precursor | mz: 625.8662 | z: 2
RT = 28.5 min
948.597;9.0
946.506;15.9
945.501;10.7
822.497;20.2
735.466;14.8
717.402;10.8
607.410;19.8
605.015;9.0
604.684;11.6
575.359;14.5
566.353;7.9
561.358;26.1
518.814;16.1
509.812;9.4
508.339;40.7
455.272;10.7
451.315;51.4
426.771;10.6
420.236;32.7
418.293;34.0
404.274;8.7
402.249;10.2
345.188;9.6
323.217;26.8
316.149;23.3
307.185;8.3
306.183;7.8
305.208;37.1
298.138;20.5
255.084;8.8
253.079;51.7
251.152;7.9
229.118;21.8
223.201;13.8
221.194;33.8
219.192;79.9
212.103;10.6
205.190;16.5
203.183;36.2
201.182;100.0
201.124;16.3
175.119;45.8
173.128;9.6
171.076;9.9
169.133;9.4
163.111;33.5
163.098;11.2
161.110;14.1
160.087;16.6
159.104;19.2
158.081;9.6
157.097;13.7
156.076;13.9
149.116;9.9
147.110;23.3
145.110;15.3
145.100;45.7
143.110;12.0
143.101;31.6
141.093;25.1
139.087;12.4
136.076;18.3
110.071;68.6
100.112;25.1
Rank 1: LDSLSGAVGK[+304.2054]
P(correct): 99%
Molecular formula: C47[13C]7H95N14[15N]O18
Calculated mass: 1249.7185 Da
Precursor error: -0.5 ppm
Intensity explained: 16%
Protein's organism: Penaeus vannamei
Observed mass: 1249.718 Da
Stretches of unproven order: L1-D2, G6-A7
Marked peaks:
* 451.315 = y1
* 508.339 = y2
* 607.410 = y3
* 735.466 = y5
* 822.497 = y6
* 229.118 = b2
* 316.149 = b3
* 298.138 = b3-H2O
* 201.124 = a2

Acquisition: Biological source: Penaeus vannamei. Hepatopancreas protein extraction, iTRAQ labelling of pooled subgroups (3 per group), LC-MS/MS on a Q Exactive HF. Sample conditions: material: hepatopancreas; treatment: white spot syndrome virus infection; time: 12 h post infection. Protease used: trypsin. Run on Q Exactive HF.